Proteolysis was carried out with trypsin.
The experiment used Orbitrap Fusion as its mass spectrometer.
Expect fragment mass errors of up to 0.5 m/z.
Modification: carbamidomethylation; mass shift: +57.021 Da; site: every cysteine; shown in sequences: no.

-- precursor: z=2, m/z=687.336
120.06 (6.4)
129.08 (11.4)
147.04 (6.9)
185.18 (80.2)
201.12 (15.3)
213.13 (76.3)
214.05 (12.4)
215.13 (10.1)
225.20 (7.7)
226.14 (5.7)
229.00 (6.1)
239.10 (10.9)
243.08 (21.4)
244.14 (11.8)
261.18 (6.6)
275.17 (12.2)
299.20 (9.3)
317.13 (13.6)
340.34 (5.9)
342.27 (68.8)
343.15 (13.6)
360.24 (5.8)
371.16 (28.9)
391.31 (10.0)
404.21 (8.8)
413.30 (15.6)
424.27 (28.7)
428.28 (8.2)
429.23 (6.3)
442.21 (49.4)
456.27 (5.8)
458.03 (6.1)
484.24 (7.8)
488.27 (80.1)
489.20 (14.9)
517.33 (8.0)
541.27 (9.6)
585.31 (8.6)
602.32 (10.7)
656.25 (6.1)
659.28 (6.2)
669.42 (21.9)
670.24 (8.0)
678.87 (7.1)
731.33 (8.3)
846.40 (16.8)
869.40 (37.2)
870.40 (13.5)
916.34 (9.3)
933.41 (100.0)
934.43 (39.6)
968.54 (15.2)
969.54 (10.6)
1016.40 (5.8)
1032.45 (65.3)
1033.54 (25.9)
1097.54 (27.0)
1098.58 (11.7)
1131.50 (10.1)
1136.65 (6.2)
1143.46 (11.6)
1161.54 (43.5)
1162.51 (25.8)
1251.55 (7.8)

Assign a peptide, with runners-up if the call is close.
{"VLEVSDENPPM(+15.99)K": "confident"}

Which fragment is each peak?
{"129.08": "y1-H2O", "147.04": "y1", "185.18": "a2", "213.13": "b2", "342.27": "b3", "391.31": "y3", "413.30": "a4", "488.27": "y4", "489.20": "y4 13C", "585.31": "y5-NH3", "602.32": "y5", "731.33": "y6", "846.40": "y7", "869.40": "b8-NH3", "870.40": "b8-NH3 13C", "916.34": "y8-NH3", "933.41": "y8", "934.43": "y8 13C", "1032.45": "y9", "1033.54": "y9 13C", "1143.46": "y10-H2O", "1161.54": "y10", "1162.51": "y10 13C"}

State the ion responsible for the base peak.
m/z 933.41, ion y8, the last 8 residues (SDENPPMK), charge 1+.

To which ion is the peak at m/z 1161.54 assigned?
mz=1161.54; ion=y10; description=the last 10 residues (EVSDENPPMK), charge 1+

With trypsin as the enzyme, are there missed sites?
It has none.